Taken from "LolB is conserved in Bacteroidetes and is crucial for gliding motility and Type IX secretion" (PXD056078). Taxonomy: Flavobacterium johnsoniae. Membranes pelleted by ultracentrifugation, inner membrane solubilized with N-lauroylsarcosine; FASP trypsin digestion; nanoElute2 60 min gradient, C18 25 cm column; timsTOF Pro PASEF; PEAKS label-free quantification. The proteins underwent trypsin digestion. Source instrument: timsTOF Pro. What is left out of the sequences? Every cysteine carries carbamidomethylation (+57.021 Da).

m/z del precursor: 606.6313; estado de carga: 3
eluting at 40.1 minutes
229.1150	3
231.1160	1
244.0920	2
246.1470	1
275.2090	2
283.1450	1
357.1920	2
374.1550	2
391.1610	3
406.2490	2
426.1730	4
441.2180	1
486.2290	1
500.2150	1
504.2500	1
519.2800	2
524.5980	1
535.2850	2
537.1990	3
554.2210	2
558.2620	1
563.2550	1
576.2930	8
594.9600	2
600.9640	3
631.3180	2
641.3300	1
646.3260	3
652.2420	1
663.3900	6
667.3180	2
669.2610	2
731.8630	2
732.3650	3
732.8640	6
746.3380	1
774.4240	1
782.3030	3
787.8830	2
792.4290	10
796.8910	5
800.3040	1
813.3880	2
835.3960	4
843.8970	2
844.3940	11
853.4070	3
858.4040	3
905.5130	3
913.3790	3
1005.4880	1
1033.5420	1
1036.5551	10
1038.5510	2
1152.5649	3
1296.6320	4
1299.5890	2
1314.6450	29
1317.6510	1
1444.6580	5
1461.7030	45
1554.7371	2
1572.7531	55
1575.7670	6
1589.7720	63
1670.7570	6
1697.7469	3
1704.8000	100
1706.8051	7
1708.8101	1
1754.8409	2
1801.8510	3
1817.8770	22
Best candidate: IDQFYDMIEKEMKK (99%)
Monoisotopic mass: 1816.8739 Da | Precursor mass error: -1.0 ppm | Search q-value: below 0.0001 | Observed mass: 1816.872 Da | Residues whose order the peaks leave open: none
Marked peaks: 275.21 y2 | 406.25 y3 | 535.29 y4 | 663.39 y5 | 792.43 y6 | 905.51 y7 | 1036.56 y8 | 576.29 y9²⁺ | 1314.65 y10 | 1461.70 y11 | 1589.77 y12 | 1704.80 y13 | 229.12 b2 | 504.25 b4 | 667.32 b5 | 913.38 b7 | 774.42 y6-H2O | 1296.63 y10-H2O | 1572.75 y12-NH3 | 843.90 y13-H2O²⁺ | 844.39 y13-NH3²⁺ | 486.23 b4-H2O | 600.96 prec-NH3³⁺ | 1817.88 prec | 244.09 internal DQ | 391.16 internal DQF